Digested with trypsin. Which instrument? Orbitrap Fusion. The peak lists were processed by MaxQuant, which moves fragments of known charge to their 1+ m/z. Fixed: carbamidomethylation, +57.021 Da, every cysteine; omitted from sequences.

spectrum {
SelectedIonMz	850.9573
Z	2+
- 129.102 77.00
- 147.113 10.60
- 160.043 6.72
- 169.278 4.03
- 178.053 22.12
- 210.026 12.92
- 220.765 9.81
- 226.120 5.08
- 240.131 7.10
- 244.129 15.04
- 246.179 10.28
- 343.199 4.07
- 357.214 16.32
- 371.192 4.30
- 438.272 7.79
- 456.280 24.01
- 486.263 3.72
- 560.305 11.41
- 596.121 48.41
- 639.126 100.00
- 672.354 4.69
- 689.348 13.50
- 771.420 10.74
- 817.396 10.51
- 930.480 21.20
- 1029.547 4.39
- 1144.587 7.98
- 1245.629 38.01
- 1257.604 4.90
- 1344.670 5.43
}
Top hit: IDKVTDVLQEGQEVK, probability 0.99
Calculated mass: 1699.8992 Da
Residues whose order the peaks leave open: I1-K3, G11-E13
Interpreted peaks: 147.113 (y1), 246.179 (y2), 560.305 (y5), 689.348 (y6), 817.396 (y7), 930.480 (y8), 1029.547 (y9), 1144.587 (y10), 1245.629 (y11), 357.214 (b3), 456.280 (b4), 672.354 (b6), 771.420 (b7), 129.102 (y1-H2O), 486.263 (y4-NH3), 438.272 (b4-H2O), 343.199 (int DKV), 371.192 (int LQE)